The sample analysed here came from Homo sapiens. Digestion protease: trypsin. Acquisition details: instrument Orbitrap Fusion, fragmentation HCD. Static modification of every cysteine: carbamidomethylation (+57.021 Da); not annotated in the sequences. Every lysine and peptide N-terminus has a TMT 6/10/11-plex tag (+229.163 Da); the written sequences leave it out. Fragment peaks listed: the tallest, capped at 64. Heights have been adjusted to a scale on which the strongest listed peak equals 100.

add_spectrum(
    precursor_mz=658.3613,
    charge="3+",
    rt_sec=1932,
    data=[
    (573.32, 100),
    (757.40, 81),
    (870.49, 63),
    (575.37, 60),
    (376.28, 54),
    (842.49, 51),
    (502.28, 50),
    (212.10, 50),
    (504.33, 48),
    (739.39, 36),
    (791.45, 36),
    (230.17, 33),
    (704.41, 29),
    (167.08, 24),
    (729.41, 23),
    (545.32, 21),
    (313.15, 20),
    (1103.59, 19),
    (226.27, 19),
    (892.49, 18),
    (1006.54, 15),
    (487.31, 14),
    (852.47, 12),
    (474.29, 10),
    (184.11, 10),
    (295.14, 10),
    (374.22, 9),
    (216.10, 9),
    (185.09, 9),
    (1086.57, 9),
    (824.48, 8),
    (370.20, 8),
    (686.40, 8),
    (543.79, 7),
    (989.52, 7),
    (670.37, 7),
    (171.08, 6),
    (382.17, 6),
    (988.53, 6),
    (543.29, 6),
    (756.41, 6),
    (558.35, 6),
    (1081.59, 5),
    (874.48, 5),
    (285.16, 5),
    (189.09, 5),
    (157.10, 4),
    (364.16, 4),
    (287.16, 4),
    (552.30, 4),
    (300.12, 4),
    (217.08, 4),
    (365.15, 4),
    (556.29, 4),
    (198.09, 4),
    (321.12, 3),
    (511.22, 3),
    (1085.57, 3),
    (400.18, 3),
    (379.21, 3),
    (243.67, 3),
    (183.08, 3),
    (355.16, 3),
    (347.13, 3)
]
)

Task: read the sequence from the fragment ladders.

Precursor record: m/z 658.3613 | charge 3+ | neutral mass 1972.062 Da.

From a start of water plus a proton (19.018), the y ions read from the C-terminal end:
y1 376.28: +357.26 = K(+229.16)
y2 504.33: +128.05 = Q
y3 575.37: +71.04 = A
y4 704.41: +129.04 = E
y5 791.45: +87.04 = S
y6 892.49: +101.04 = T
y7 1006.54: +114.05 = N
y8 1103.59: +97.05 = P
Beyond the last y ion, up to the whole peptide (MH+): 869.48 = an unassigned stretch

The b series goes from the N-terminus, and its starting value is a proton (1.007):
b2 374.22: +373.21 = a mass that would fit G + S, after taking off the terminal +229.16
b3 502.28: +128.06 = Q
b4 573.32: +71.04 = A
b5 670.37: +97.05 = P
b6 757.40: +87.03 = S
b7 870.49: +113.09 = L/I
b9 1081.59: +211.10 = a mass that would fit N + P

Sequence with mass gaps: [gap 373.21]QAPSLPNTSEAQK. Any L could be I.

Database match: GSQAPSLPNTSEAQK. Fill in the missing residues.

373.21 = (tmt)-GS (calculated 373.216)
Whole peptide: calculated 1972.063 Da, measured 1972.062.

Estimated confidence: 99%
Ion assignments: b4 = 573.32, b6 = 757.40, b7 = 870.49, y3 = 575.37, y1 = 376.28, a7 = 842.49, b3 = 502.28, internal-PN = 212.10, y2 = 504.33, b6-H2O = 739.39, y5 = 791.45, whole tag = 230.17, y4 = 704.41, internal-PS-H2O = 167.08, a6 = 729.41, a4 = 545.32, internal-PNT = 313.15, y8 = 1103.59, y6 = 892.49, y7 = 1006.54, y2-NH3 = 487.31, b7-H2O = 852.47, a3 = 474.29, internal-PN-CO = 184.11, internal-PNT-H2O = 295.14, b2 = 374.22, internal-SQ = 216.10, internal-PS = 185.09, y8-NH3 = 1086.57, y4-H2O = 686.40, y8-NH3^2+ = 543.79, b5 = 670.37, internal-TS-H2O = 171.08, y7-H2O = 988.53, y8-H2O^2+ = 543.29, y3-NH3 = 558.35, b9 = 1081.59, y6-H2O = 874.48, internal-TS = 189.09, internal-PS-CO = 157.10, y8^2+ = 552.30, internal-SE = 217.08, b4-NH3 = 556.29, internal-SQ-H2O = 198.09, y8-H2O = 1085.57, internal-PNTS = 400.18